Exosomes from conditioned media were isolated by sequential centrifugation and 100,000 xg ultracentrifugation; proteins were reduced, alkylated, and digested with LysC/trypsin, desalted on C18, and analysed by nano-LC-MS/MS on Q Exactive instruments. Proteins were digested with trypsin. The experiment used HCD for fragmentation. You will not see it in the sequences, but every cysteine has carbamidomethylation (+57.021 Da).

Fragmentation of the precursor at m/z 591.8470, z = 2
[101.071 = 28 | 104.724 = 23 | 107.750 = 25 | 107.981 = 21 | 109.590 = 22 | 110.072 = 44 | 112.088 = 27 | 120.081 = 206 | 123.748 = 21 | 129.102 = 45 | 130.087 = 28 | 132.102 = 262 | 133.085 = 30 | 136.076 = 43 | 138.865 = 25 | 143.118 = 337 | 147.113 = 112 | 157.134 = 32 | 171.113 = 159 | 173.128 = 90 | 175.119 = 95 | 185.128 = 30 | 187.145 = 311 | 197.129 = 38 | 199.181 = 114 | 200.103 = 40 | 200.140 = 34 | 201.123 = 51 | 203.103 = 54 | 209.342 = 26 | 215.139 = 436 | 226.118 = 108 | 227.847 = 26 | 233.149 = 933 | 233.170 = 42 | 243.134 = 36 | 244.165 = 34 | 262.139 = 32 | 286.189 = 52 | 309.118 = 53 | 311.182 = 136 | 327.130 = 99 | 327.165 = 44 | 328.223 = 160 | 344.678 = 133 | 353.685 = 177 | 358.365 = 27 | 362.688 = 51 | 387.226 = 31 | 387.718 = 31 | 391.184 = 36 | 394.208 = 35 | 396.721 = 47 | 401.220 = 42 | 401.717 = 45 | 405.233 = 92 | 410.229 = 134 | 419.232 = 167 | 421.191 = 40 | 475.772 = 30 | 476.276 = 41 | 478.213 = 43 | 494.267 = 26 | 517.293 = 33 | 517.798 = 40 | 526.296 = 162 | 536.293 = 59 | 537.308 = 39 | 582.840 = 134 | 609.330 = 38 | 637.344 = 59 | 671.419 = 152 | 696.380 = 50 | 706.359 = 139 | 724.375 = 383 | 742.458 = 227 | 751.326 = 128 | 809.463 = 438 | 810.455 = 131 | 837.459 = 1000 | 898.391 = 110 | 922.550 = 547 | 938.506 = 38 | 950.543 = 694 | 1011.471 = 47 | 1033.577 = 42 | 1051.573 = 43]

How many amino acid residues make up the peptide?
Number of residues: 11.

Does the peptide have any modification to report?
Negative.

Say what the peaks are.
[(101.07, "immonium Q"), (112.09, "immonium R-NH3"), (132.10, "y1"), (173.13, "internal-SL-CO"), (201.12, "internal-SL"), (215.14, "y2-H2O"), (226.12, "internal-PQ"), (233.15, "y2"), (311.18, "b3"), (327.17, "internal-PQT"), (328.22, "y3-H2O"), (353.69, "b7-H2O 2+"), (362.69, "b7 2+"), (410.23, "b8-H2O 2+"), (419.23, "b8 2+"), (475.77, "b9 2+"), (517.29, "b10-H2O 2+"), (517.80, "b10-H2O 2+ isotope"), (526.30, "b10 2+"), (536.29, "b5"), (582.84, "prec-H2O 2+"), (637.34, "b6"), (696.38, "a7"), (706.36, "b7-H2O"), (724.38, "b7"), (809.46, "a8"), (837.46, "b8"), (922.55, "a9"), (950.54, "b9"), (1033.58, "b10-H2O"), (1051.57, "b10")]

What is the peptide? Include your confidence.
GPRPQTSLLTL
Reliability: 99%

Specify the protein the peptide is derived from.
Gag-Pol polyprotein (gag-pro-pol, G4V4Z1, Mus musculus), residues 524 to 534 (other genes whose proteins hold it: 13).